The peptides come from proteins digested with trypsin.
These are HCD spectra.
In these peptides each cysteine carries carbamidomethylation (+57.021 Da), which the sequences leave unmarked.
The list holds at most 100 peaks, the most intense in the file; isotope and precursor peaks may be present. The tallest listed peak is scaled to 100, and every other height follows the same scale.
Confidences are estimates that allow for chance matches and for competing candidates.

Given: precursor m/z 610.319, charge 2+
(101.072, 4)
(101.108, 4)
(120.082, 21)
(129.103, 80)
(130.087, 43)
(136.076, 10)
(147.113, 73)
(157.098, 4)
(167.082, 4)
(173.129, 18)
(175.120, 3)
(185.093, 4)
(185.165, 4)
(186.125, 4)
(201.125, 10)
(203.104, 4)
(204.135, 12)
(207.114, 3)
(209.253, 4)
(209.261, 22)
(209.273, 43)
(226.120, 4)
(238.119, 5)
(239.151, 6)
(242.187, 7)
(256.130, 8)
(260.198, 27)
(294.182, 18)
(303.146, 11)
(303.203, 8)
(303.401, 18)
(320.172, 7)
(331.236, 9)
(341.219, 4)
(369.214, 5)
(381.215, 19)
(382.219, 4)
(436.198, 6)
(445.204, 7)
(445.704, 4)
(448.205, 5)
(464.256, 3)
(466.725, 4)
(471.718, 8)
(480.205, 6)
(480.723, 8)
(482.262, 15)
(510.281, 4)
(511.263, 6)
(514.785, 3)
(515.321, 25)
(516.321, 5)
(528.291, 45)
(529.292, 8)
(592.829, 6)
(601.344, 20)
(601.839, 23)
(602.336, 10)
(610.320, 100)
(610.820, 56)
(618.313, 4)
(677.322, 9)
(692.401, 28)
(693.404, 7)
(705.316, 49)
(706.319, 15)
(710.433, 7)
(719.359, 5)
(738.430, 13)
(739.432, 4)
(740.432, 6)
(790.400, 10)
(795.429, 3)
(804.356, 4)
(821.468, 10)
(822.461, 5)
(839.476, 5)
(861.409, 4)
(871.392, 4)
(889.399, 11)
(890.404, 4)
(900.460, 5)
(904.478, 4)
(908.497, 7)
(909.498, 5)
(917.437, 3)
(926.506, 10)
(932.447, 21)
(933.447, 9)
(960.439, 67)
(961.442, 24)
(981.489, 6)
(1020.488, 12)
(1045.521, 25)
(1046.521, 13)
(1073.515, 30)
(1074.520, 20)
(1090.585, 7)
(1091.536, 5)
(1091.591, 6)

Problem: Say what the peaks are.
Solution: 147.113 [y1], 260.198 [y2], 331.236 [y3], 515.321 [y5], 740.432 [y7], 900.460 [y8], 320.172 [b2], 480.205 [b3], 705.316 [b5], 889.399 [b7], 445.204 [b7^2], 960.439 [b8], 480.723 [b8^2], 1073.515 [b9], 129.103 [y1-H2O], 130.087 [y1-NH3], 242.187 [y2-H2O], 303.146 [b2-NH3], 871.392 [b7-H2O], 436.198 [b7-H2O^2], 471.718 [b8-H2O^2], 677.322 [a5], 861.409 [a7], 932.447 [a8], 1045.521 [a9], 610.320 [parent^2], 238.119 [PSA-H2O internal], 256.130 [PSA internal], 369.214 [PSAL internal], 101.072 [Imm-Q], 101.108 [Imm-K], 136.076 [Imm-Y], 445.704 [b7^2 isotope], 516.321 [y5 isotope], 610.820 [parent^2 isotope], 706.319 [b5 isotope], 890.404 [b7 isotope], 933.447 [a8 isotope], 961.442 [b8 isotope], 1046.521 [a9 isotope], 1074.520 [b9 isotope]

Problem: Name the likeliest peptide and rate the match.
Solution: YRCPQPSALK (prob. 99%)
Likely interfering peptide: QKRDPITSFK (2+, m/z 610.35): 294.182 [y2], 381.215 [y3], 482.262 [y4], 528.291 [b4], 692.401 [y6], 738.430 [b6], 839.476 [b7], 926.506 [b8]